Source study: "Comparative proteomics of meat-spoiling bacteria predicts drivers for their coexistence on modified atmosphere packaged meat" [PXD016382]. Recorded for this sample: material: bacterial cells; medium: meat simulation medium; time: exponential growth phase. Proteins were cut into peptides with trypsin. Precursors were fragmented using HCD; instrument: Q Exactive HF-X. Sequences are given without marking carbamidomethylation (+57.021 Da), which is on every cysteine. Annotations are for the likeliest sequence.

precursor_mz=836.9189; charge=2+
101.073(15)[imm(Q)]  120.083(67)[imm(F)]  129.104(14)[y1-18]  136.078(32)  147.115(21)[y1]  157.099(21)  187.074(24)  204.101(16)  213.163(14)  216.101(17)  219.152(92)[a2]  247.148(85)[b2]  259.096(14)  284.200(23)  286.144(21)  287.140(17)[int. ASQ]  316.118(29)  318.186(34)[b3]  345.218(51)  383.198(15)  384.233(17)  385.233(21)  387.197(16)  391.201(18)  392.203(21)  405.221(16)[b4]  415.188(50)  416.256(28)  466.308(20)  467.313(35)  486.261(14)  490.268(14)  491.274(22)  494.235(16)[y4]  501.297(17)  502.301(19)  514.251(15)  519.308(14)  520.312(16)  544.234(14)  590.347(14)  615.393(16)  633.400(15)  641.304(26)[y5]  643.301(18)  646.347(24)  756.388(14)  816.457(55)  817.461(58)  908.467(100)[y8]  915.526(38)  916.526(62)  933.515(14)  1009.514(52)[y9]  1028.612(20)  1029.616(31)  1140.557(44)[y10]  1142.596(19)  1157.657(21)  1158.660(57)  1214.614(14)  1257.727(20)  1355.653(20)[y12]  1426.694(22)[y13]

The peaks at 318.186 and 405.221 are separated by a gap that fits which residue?
The gap is 87.035, which matches serine (S), residue mass 87.032.

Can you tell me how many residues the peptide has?
15 residues.

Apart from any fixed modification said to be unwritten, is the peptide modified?
No, there is none to report.

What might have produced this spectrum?
FVASQMTPAVFDTMK
Estimated confidence: near certain, 99%
Probably mixed in: VGEEVEIVGITEAPTK (2+, m/z 835.96): b2 157.099, b3 286.144, y3 345.218, b4 415.188, y4 416.256, b6 643.301, y6 646.347, b7 756.388, y8 816.457, y9 915.526, y10 1028.612, y11 1157.657